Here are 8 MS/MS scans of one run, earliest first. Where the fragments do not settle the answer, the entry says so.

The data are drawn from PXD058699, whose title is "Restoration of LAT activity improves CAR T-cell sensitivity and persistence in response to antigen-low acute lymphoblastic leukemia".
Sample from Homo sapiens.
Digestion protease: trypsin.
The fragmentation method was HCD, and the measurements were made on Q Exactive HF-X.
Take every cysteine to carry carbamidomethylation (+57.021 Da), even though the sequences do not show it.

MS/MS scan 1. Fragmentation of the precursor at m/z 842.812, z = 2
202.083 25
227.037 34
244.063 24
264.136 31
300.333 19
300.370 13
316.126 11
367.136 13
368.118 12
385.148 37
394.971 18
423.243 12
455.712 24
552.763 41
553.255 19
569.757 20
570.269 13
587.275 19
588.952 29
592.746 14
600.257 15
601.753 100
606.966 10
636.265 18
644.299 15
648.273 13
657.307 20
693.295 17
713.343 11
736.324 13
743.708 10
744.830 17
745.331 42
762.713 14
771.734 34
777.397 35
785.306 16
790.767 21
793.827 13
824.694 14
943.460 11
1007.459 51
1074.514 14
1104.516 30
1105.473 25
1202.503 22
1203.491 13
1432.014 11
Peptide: NSNS(+79.97)PPS(+79.97)PSSM(+15.99)NQR(+6.02)
Match probability: 70%
Close rivals: NSNS(+79.97)PPSPS(+79.97)SM(+15.99)NQR(+6.02), 25%
The fragments leave the site open.
Peak assignments under the best match: 423.24 -> y3; 657.31 -> y5; 1202.50 -> y10; 601.75 -> y10++; 202.08 -> b2; 316.13 -> b3; 553.26 -> y4-NH3; 777.40 -> y7-CH4SO; 455.71 -> y8-H3PO4++; 1007.46 -> y9-H3PO4; 1104.52 -> y10-H3PO4; 552.76 -> y10-H3PO4++; 569.76 -> y10-CH4SO++; 592.75 -> y10-H2O++; 636.27 -> y11-H3PO4++; 693.30 -> y12-H3PO4++; 385.15 -> b4-H3PO4; 793.83 -> p-H3PO4++

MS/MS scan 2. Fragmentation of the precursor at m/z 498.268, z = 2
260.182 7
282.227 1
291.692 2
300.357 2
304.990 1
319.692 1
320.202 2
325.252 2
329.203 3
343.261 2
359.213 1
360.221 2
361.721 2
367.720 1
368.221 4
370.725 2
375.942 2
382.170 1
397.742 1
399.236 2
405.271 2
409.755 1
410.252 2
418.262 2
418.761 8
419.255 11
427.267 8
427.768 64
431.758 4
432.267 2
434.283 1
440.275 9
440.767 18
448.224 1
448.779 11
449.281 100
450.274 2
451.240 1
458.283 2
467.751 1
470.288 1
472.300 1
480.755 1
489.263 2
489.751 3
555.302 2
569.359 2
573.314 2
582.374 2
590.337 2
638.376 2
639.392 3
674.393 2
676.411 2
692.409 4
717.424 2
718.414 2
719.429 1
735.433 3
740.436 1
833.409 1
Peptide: R(+6.02)PS(+79.97)PER(+6.02)R(+6.02)
Match probability: 95%
Close rivals: n/a
Chemical formula: C18[13C]18H65N16O14P; Bond coverage: 5 of 6; Order not shown by the fragments: none
Peak assignments: 343.26 -> y2; 472.30 -> y3; 569.36 -> y4; 833.41 -> y6; 260.18 -> b2; 325.25 -> y2-H2O; 638.38 -> y5-H3PO4; 319.69 -> y5-H3PO4++; 735.43 -> y6-H3PO4; 368.22 -> y6-H3PO4++; 329.20 -> b3-H3PO4; 555.30 -> b5-H3PO4; 717.42 -> b6-H3PO4; 359.21 -> b6-H3PO4++; 449.28 -> p-H3PO4++; 489.26 -> p-H2O++; 489.75 -> p-NH3++

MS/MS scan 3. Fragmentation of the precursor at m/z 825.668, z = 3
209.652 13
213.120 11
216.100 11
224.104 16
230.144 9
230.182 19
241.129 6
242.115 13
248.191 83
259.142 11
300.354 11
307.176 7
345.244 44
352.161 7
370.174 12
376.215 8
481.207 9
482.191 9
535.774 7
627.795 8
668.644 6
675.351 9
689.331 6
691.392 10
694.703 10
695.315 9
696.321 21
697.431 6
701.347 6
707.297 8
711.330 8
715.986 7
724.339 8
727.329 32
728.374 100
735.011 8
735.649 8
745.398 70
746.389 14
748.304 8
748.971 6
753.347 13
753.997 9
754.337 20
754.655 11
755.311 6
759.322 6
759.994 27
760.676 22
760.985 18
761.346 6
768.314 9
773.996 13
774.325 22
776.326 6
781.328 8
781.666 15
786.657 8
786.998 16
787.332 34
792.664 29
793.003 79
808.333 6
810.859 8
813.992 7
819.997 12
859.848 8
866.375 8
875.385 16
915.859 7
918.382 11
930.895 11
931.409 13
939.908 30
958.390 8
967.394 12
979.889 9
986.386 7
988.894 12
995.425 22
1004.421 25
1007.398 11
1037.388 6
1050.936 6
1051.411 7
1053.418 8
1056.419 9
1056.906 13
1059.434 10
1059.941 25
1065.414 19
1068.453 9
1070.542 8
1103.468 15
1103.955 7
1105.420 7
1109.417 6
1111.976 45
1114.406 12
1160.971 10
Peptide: GPSQEEEDNHS(+79.97)DEEDR(+6.02)ASEPK(+4.03)
Match probability: 99%
Close rivals: n/a
Chemical formula: C87[13C]6H138[2H]4N29O48P; Bond coverage: 9 of 20; Order not shown by the fragments: G1-P2, D8-N9, H10-D12, E13-D15, R16-E19, P20-K21
Peak assignments: 248.19 -> y2; 697.43 -> y6; 1070.54 -> y9; 535.77 -> y9++; 859.85 -> y14++; 988.89 -> y16++; 1053.42 -> y17++; 1160.97 -> y19++; 242.12 -> b3; 370.17 -> b4; 986.39 -> b9; 1114.41 -> b19++; 230.18 -> y2-H2O; 627.80 -> y11-H3PO4++; 696.32 -> y12-H3PO4++; 753.35 -> y13-H3PO4++; 810.86 -> y14-H3PO4++; 875.39 -> y15-H3PO4++; 915.86 -> y15-NH3++; 939.91 -> y16-H3PO4++; 979.89 -> y16-H2O++; 1004.42 -> y17-H3PO4++; 1068.45 -> y18-H3PO4++; 1111.98 -> y19-H3PO4++; 224.10 -> b3-H2O; 352.16 -> b4-H2O; 481.21 -> b5-H2O; 482.19 -> b5-NH3; 1105.42 -> b10-H2O; 1065.41 -> b19-H3PO4++; 793.00 -> p-H3PO4+++; 820.00 -> p-NH3+++

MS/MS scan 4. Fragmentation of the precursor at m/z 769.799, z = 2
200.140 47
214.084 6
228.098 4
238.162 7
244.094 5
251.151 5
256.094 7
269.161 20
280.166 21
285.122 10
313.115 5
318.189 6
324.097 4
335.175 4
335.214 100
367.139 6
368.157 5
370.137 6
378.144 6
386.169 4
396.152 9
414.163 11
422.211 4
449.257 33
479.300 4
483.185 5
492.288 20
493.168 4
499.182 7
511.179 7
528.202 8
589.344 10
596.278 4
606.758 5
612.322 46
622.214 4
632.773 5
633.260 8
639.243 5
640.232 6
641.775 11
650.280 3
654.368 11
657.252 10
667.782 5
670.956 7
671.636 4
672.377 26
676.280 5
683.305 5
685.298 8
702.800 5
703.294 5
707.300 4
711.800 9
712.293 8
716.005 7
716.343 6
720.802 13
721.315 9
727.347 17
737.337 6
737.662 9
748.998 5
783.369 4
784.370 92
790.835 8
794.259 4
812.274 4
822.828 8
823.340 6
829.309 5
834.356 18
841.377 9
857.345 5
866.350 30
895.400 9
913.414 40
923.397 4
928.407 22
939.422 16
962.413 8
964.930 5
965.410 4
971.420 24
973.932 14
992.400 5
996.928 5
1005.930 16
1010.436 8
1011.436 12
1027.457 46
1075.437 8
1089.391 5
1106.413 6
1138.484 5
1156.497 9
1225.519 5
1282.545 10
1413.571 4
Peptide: ASGS(+79.97)ENEGDYNPGR(+6.02)
Match probability: 95%
Close rivals: n/a
Chemical formula: C51[13C]6H86N19O29P; Bond coverage: 9 of 13; Order not shown by the fragments: A1-S4, G13-R14
Peak assignments: 238.16 -> y2; 335.21 -> y3; 449.26 -> y4; 612.32 -> y5; 727.35 -> y6; 784.37 -> y7; 913.41 -> y8; 1027.46 -> y9; 1156.50 -> y10; 318.19 -> y3-NH3; 895.40 -> y8-H2O; 1010.44 -> y9-NH3; 1138.48 -> y10-H2O; 1225.52 -> y11-H3PO4; 1282.55 -> y12-H3PO4; 641.78 -> y12-H3PO4++; 285.12 -> b4-H3PO4; 414.16 -> b5-H3PO4; 528.20 -> b6-H3PO4; 657.25 -> b7-H3PO4; 1106.41 -> b11-H3PO4; 244.09 -> internal EN

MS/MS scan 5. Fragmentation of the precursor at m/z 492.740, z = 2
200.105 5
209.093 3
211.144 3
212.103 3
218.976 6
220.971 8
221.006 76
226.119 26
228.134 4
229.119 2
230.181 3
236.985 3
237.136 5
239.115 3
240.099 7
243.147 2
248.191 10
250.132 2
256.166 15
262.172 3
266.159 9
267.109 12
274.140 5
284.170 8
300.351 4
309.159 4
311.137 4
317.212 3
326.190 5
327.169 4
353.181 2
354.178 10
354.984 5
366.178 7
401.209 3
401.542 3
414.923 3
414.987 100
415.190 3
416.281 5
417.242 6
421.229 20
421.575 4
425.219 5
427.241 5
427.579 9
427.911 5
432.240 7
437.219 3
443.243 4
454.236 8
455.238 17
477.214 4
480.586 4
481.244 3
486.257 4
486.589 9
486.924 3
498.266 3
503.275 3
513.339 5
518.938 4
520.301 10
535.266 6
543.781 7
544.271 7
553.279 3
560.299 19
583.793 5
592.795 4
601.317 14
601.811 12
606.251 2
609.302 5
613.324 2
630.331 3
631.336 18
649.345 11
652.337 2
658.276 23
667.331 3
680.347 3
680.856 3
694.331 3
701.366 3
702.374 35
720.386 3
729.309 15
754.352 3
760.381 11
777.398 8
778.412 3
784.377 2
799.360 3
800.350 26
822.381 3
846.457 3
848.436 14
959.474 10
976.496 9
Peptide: ALAAGADS(+79.97)PK(+4.03)
Match probability: 99%
Close rivals: n/a
Chemical formula: C38H62[2H]4N11O17P; Bond coverage: 5 of 9; Order not shown by the fragments: A1-L2, G5-D7, P9-K10
Peak assignments: 248.19 -> y2; 415.19 -> y3; 658.28 -> y6; 729.31 -> y7; 800.35 -> y8; 256.17 -> b3; 230.18 -> y2-H2O; 317.21 -> y3-H3PO4; 432.24 -> y4-H3PO4; 503.28 -> y5-H3PO4; 560.30 -> y6-H3PO4; 631.34 -> y7-H3PO4; 702.37 -> y8-H3PO4; 200.11 -> internal AAG

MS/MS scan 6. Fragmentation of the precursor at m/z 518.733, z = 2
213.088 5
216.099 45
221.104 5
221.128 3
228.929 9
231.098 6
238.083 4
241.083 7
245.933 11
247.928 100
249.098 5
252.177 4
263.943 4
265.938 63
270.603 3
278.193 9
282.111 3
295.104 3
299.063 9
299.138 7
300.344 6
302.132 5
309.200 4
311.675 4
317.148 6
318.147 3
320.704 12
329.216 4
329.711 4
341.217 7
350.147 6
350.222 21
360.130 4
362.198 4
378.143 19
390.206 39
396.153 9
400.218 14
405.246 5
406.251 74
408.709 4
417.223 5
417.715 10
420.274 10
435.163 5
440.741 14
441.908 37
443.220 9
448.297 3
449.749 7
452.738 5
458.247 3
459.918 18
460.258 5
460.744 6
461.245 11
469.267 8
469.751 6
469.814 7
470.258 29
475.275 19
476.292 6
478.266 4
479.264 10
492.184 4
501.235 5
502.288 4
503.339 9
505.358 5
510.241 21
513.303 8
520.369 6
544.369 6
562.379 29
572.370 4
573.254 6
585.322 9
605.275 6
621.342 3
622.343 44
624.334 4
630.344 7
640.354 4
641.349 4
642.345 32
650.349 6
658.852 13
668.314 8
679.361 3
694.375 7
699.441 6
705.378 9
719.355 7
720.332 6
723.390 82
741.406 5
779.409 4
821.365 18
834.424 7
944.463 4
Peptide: SQTFS(+79.97)PGAR(+6.02)
Match probability: 99%
Close rivals: n/a
Chemical formula: C34[13C]6H64N13O17P; Bond coverage: 6 of 8; Order not shown by the fragments: S1-Q2, A8-R9
Peak assignments: 252.18 -> y2; 309.20 -> y3; 406.25 -> y4; 573.25 -> y5; 821.37 -> y7; 216.10 -> b2; 317.15 -> b3; 475.28 -> y5-H3PO4; 622.34 -> y6-H3PO4; 311.68 -> y6-H3PO4++; 723.39 -> y7-H3PO4; 362.20 -> y7-H3PO4++; 299.14 -> b3-H2O; 469.75 -> p-H3PO4++

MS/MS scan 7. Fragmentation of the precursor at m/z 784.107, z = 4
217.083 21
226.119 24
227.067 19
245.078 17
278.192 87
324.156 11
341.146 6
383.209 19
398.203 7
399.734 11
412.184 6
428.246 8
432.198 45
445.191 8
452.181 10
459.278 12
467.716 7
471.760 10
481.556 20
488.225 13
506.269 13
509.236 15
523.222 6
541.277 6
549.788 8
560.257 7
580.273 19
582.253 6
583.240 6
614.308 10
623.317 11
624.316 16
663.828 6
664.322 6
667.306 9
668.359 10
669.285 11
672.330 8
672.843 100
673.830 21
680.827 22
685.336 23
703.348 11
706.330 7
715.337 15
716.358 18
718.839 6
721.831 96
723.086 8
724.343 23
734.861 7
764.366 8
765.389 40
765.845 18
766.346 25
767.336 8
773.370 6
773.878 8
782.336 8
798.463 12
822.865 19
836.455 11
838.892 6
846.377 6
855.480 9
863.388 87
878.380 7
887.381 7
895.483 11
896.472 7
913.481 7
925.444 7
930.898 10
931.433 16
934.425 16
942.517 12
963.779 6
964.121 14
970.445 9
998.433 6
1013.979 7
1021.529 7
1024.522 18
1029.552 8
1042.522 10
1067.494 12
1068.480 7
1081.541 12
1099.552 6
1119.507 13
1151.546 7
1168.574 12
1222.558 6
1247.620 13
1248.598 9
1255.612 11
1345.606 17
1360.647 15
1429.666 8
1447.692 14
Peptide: EDPQAR(+6.02)PLEGSSSEDSPPEGQAPPSHS(+79.97)PR(+6.02)
Match probability: 98%
Close rivals: n/a
Chemical formula: C113[13C]12H194N39O53P; Bond coverage: 18 of 28; Order not shown by the fragments: E1-D2, Q4-R6, P7-L8, D15-S16, P18-E19, G20-Q21, P28-R29
Peak assignments: 278.19 -> y2; 445.19 -> y3; 582.25 -> y4; 669.29 -> y5; 863.39 -> y7; 432.20 -> y7++; 934.43 -> y8; 467.72 -> y8++; 1119.51 -> y10; 560.26 -> y10++; 1345.61 -> y12; 721.83 -> y13++; 481.56 -> y13+++; 822.87 -> y15++; 887.38 -> y16++; 930.90 -> y17++; 931.43 -> y26+++; 963.78 -> y27+++; 723.09 -> y27++++; 245.08 -> b2; 703.35 -> b6; 913.48 -> b8; 1042.52 -> b9; 1099.55 -> b10; 1360.65 -> b13; 680.83 -> b13++; 846.38 -> b16++; 668.36 -> y6-H3PO4; 383.21 -> y7-H3PO4++; 836.46 -> y8-H3PO4; 1021.53 -> y10-H3PO4; 1247.62 -> y12-H3PO4; 624.32 -> y12-H3PO4++; 672.84 -> y13-H3PO4++; 716.36 -> y14-H3PO4++; 773.88 -> y15-H3PO4++; 878.38 -> y16-H2O++; 227.07 -> b2-H2O; 452.18 -> b4-H2O; 685.34 -> b6-H2O; 895.48 -> b8-H2O; 1024.52 -> b9-H2O; 1081.54 -> b10-H2O; 541.28 -> b10-H2O++; 1168.57 -> b11-H2O; 1255.61 -> b12-H2O; 217.08 -> a2; 226.12 -> internal PQ; 324.16 -> internal PPE; 341.15 -> internal DPQ; 412.18 -> internal DPQA; 459.28 -> internal PQAR(+6.02); 509.24 -> internal PPEGQ; 580.27 -> internal PPEGQA; 964.12 -> y27+++ iso1

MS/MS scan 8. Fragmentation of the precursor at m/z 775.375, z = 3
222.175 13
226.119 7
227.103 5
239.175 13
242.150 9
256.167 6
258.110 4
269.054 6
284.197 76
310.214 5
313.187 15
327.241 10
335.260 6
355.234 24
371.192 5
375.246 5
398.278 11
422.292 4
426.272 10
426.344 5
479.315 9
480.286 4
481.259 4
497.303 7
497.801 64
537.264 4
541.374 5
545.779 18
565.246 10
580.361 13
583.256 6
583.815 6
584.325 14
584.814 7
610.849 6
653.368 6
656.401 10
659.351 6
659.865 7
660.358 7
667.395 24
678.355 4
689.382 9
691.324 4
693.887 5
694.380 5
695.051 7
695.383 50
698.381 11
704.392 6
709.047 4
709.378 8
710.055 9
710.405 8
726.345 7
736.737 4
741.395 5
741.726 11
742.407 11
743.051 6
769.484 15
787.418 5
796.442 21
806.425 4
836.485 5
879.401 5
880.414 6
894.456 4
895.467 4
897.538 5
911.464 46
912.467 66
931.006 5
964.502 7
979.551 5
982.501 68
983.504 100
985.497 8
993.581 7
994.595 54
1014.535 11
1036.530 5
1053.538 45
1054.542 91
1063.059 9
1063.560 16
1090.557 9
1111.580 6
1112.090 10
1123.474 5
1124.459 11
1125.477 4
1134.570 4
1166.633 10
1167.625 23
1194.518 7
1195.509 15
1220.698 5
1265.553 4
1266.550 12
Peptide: TS(+79.97)PLK(+4.03)DNPS(+79.97)PEPQLDDIK(+4.03)R(+6.02)
Match probability: 90%
Close rivals: T(+79.97)SPLK(+4.03)DNPS(+79.97)PEPQLDDIK(+4.03)R(+6.02), 5%
The fragments leave the site open.
Chemical formula: C86[13C]6H146[2H]8N26O39P2; Bond coverage: 9 of 18; Order not shown by the fragments: T1-S2, P3-D6, N7-S9, P10-E11, I17-R19
Peak assignments under the best match: 426.34 -> y3; 541.37 -> y4; 656.40 -> y5; 769.48 -> y6; 897.54 -> y7; 994.60 -> y8; 497.80 -> y8++; 1220.70 -> y10; 610.85 -> y10++; 269.05 -> b2; 726.35 -> b6; 693.89 -> y12-H3PO4++; 979.55 -> y17-H3PO4++; 1063.06 -> y18-H3PO4++; 742.41 -> b7-H3PO4; 1063.56 -> y18-H3PO4++ iso1